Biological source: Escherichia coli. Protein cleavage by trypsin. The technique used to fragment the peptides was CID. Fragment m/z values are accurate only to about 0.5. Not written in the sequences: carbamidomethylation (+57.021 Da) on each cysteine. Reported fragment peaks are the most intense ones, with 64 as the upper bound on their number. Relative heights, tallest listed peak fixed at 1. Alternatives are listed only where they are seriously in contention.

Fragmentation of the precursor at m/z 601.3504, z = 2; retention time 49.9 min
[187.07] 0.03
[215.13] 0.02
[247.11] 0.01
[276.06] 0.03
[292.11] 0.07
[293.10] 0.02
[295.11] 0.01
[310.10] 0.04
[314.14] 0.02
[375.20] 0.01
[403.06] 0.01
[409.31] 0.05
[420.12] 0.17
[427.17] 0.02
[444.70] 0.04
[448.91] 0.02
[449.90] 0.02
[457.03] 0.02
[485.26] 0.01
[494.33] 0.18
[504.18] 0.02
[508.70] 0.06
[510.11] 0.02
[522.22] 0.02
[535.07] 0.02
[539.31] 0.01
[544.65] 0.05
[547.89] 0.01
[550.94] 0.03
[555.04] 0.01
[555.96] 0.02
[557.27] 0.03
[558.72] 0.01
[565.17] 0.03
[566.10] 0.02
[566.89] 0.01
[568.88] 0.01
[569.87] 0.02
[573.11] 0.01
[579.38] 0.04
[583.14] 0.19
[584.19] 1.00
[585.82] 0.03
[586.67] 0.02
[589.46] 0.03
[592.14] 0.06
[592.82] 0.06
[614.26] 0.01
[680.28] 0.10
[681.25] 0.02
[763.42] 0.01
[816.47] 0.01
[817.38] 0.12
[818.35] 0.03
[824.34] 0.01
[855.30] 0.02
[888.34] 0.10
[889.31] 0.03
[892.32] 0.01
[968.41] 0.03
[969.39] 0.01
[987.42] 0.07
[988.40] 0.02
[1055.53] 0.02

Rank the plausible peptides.
TLVAHGLYLSK (99%)

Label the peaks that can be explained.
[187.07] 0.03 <a2>
[215.13] 0.02 <b2>
[247.11] 0.01 <?>
[276.06] 0.03 <?>
[292.11] 0.07 <?>
[293.10] 0.02 <?>
[295.11] 0.01 <?>
[310.10] 0.04 <?>
[314.14] 0.02 <b3>
[375.20] 0.01 <?>
[403.06] 0.01 <?>
[409.31] 0.05 <y7^2>
[420.12] 0.17 <?>
[427.17] 0.02 <?>
[444.70] 0.04 <y8^2>
[448.91] 0.02 <?>
[449.90] 0.02 <?>
[457.03] 0.02 <?>
[485.26] 0.01 <?>
[494.33] 0.18 <y9^2>
[504.18] 0.02 <?>
[508.70] 0.06 <?>
[510.11] 0.02 <y4>
[522.22] 0.02 <b5>
[535.07] 0.02 <?>
[539.31] 0.01 <?>
[544.65] 0.05 <?>
[547.89] 0.01 <?>
[550.94] 0.03 <y10^2>
[555.04] 0.01 <?>
[555.96] 0.02 <?>
[557.27] 0.03 <?>
[558.72] 0.01 <?>
[565.17] 0.03 <?>
[566.10] 0.02 <?>
[566.89] 0.01 <?>
[568.88] 0.01 <?>
[569.87] 0.02 <?>
[573.11] 0.01 <?>
[579.38] 0.04 <?>
[583.14] 0.19 <?>
[584.19] 1.00 <?>
[585.82] 0.03 <?>
[586.67] 0.02 <?>
[589.46] 0.03 <?>
[592.14] 0.06 <?>
[592.82] 0.06 <?>
[614.26] 0.01 <?>
[680.28] 0.10 <y6>
[681.25] 0.02 <y6 isotope>
[763.42] 0.01 <?>
[816.47] 0.01 <?>
[817.38] 0.12 <y7>
[818.35] 0.03 <y7 isotope>
[824.34] 0.01 <?>
[855.30] 0.02 <?>
[888.34] 0.10 <y8>
[889.31] 0.03 <y8 isotope>
[892.32] 0.01 <?>
[968.41] 0.03 <b9>
[969.39] 0.01 <?>
[987.42] 0.07 <y9>
[988.40] 0.02 <y9 isotope>
[1055.53] 0.02 <?>

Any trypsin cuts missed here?
No site was missed.